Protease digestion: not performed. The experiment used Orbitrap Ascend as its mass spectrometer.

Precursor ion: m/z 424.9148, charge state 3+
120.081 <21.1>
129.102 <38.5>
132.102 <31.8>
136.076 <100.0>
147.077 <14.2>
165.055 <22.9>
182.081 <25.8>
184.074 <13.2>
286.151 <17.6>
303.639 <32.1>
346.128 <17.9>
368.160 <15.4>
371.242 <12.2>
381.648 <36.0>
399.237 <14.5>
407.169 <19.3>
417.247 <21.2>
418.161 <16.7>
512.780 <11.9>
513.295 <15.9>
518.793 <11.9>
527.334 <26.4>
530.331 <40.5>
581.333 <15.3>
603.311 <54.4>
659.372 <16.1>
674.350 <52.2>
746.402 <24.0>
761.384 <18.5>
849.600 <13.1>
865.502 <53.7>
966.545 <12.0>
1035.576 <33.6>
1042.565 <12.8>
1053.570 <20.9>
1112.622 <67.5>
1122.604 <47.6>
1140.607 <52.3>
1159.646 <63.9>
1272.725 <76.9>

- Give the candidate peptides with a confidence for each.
  RELKSEIERL (99%)

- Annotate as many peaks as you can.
  132.102 -> y1 +L | 417.247 -> y3 +ER | 530.331 -> y4 +I | 659.372 -> y5 +E | 746.402 -> y6 +S | 286.151 -> b2 +RE | 399.237 -> b3 +L | 527.334 -> b4 +K | 371.242 -> a3 | 1272.725 -> precursor

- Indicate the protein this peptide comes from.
  Leucine zipper protein 1 (LUZP1, Q86V48), residues 104 to 113.

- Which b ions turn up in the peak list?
  b2, b3 and b4.